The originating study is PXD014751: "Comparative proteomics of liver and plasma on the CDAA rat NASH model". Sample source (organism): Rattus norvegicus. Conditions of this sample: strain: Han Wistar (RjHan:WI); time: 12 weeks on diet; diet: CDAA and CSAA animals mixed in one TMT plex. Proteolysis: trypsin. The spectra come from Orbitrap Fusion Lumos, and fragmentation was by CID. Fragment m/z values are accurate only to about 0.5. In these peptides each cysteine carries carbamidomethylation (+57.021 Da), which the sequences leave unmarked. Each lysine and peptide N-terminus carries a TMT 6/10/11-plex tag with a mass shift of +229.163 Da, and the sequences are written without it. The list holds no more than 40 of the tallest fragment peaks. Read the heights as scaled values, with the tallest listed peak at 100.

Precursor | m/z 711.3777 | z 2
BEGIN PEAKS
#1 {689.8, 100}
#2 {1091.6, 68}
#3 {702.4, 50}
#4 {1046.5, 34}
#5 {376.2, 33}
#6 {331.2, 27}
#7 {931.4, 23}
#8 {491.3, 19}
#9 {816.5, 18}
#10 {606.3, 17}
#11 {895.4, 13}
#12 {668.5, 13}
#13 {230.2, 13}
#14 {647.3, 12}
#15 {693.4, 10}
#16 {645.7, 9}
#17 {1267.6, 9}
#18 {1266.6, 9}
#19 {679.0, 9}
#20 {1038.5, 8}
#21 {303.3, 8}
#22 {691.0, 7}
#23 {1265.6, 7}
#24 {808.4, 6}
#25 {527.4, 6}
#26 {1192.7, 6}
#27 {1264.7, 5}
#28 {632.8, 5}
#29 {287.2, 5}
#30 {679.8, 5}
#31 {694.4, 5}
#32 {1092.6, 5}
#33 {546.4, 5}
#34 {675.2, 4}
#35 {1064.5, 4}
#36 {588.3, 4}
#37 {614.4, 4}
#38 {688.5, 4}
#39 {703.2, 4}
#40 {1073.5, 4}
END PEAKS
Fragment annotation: {"y1 +K": 376.2, "y2 +D": 491.3, "y3 +D": 606.3, "y5 +SD": 808.4, "y6 +S": 895.4, "y8 +PV": 1091.6, "y8 2+": 546.4, "b1 +T": 331.2, "b3 +PV": 527.4, "b4 +S": 614.4, "b6 +SD": 816.5, "b7 +D": 931.4, "b8 +D": 1046.5, "y3-H2O": 588.3, "y8-H2O": 1073.5, "a1": 303.3, "precursor-H2O 2+": 702.4, "y8 isotope": 1092.6}
Candidate: TPVSSDDDK 0.99
Precursor error: -3.0 ppm
Intensity explained: 58%
Cleavages seen: 6 of 8
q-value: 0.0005
Protein match: NADH-cytochrome b5 reductase 3 (Cyb5r3, P20070)
Residues: 95-103
Organism: Rattus norvegicus
Measured neutral mass: 1420.741 Da
Order not shown by the fragments: P2-V3, S5-D6